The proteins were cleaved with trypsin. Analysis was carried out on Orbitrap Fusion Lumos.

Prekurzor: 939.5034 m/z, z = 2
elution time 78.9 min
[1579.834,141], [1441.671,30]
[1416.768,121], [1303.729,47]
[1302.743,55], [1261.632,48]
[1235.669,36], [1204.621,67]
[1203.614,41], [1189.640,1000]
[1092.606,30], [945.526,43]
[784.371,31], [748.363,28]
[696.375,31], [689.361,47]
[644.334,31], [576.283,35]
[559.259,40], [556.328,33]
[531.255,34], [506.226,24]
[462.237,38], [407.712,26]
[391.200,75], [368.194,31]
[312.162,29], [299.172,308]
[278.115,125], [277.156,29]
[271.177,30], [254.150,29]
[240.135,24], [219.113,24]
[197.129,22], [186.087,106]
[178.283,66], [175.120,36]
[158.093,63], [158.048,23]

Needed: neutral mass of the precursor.
Evaluating 2 × (m/z − 1.00728) gives 1876.992 Da.

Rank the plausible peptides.
NAIYNIPFFLENLGPR
Estimated confidence: 99%
Could also be: -

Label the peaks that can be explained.
  158.093 a2+
  175.120 y1+
  186.087 b2+
  271.177 a3+
  277.156 int(IY)
  278.115 int(YN)
  299.172 b3+
  312.162 y3-NH3+
  391.200 int(IYN)
  462.237 b4+
  556.328 y5+
  559.259 b5-NH3+
  576.283 b5+
  689.361 b6+
  945.526 y8+
  1189.640 y10+
  1302.743 y11+
  1416.768 y12+
  1579.834 y13+